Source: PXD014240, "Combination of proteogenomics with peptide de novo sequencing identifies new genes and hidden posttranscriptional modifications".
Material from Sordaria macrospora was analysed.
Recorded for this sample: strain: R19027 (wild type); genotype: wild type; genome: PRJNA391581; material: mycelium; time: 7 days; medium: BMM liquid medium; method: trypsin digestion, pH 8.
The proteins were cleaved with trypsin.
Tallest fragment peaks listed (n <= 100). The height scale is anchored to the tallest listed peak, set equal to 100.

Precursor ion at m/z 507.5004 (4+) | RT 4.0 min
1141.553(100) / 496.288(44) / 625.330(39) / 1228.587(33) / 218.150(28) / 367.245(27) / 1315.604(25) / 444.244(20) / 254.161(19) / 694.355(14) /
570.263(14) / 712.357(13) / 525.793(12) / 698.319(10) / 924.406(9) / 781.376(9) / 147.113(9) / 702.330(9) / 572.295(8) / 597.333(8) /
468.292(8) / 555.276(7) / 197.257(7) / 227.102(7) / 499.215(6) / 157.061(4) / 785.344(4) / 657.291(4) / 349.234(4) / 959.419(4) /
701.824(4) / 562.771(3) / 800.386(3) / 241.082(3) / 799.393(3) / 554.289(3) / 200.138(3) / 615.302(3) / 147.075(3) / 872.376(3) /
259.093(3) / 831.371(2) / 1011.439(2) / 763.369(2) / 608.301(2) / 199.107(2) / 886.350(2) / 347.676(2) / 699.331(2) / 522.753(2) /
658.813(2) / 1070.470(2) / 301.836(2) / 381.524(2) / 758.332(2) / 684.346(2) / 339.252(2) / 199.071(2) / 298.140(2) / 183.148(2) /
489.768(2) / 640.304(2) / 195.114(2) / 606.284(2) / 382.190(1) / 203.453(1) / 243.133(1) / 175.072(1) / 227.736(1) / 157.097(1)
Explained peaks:
* 147.075 = internal-SS-CO
* 147.113 = y1
* 157.061 = internal-SS-H2O
* 175.072 = internal-SS
* 199.107 = internal-PE-CO
* 200.138 = y2-H2O
* 218.150 = y2
* 227.102 = internal-PE
* 241.082 = internal-EE-H2O
* 243.133 = internal-LE
* 254.161 = b2
* 259.093 = internal-EE
* 298.140 = internal-PEA
* 339.252 = a3
* 347.676 = b6-H2O++
* 349.234 = b3-H2O
* 367.245 = b3
* 444.244 = y4
* 468.292 = a4
* 496.288 = b4
* 522.753 = y9++
* 554.289 = y5-H2O
* 555.276 = y5-NH3
* 562.771 = y10-NH3++
* 570.263 = internal-PSRND
* 572.295 = y5
* 597.333 = a5
* 606.284 = y11-NH3++
* 608.301 = b5-NH3
* 625.330 = b5
* 694.355 = b6-H2O
* 698.319 = internal-PSRNDQ
* 701.824 = y13++
* 712.357 = b6
* 781.376 = b7-H2O
* 799.393 = b7
* 1141.553 = y10
* 1228.587 = y11
* 1315.604 = y12
Putative IDs:
#1 RPLEESSSPSRNDQPEAK (0.99)
Calculated monoisotopic mass: 2025.9716 Da
Matched intensity: 83%
Cleavages seen: 12 of 17
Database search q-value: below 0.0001
From protein: K Homology domain-containing protein (SMACR_04885, A0A8S8ZYY1)
Location: 13-30
Taxon: Sordaria macrospora
Neutral mass: 2025.972 Da
Order not shown by the fragments: R1-P2, S10-D13, P15-E16